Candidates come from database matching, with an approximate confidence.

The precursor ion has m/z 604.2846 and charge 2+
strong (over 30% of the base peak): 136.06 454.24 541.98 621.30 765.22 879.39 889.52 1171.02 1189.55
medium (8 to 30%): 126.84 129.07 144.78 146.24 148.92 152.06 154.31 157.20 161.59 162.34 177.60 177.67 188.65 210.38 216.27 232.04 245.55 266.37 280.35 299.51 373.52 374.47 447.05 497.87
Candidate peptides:
1. QTVEESQQMK	tentative
Observed mass: 1206.555 Da
Peaks accounted for: [(621.30, "y5"), (879.39, "y7")]

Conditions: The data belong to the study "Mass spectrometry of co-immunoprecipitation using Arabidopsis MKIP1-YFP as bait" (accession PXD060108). Sampled organism(s): Arabidopsis thaliana. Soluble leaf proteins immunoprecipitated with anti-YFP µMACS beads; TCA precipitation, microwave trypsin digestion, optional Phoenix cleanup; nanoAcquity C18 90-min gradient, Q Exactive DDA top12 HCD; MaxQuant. Sample details: strain: Col-0; extract: anti-YFP co-immunoprecipitate. The protease here was trypsin. MS/MS acquired on Q Exactive. The peak lists were processed by MaxQuant, which moves fragments of known charge to their 1+ m/z.